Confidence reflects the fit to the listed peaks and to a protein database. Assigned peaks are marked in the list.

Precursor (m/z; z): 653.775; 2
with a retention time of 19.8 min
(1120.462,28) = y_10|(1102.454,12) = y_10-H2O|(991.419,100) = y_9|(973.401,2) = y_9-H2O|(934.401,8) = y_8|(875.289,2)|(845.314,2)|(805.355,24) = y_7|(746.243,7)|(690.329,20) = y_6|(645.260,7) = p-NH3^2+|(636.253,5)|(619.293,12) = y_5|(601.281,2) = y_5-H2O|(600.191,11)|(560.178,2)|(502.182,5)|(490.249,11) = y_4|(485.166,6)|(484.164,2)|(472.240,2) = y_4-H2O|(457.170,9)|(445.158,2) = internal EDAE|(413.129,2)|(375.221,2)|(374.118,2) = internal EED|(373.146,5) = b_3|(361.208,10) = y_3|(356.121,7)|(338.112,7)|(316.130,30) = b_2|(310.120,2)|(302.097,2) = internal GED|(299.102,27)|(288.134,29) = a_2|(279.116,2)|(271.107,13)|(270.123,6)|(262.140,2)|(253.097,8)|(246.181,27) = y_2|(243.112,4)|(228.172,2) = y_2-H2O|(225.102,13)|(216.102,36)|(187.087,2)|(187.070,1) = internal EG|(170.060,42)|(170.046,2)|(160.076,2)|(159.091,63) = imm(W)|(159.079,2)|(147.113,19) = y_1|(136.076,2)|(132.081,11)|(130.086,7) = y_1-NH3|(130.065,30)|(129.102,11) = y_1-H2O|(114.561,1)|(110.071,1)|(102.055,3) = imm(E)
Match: WEGEDAEEDVK
Assignment confidence: 0.99
Modifications: none
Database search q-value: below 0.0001
Species: Nezara viridula
Measured neutral mass: 1305.535 Da

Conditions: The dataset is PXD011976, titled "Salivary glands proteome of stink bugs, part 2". Derived from Nezara viridula. Sample details: material: salivary glands; sex and stage: mature female; extract: soluble protein extract, trypsin digest. Proteolysis was carried out with trypsin. The instrument in this experiment was Q Exactive Plus.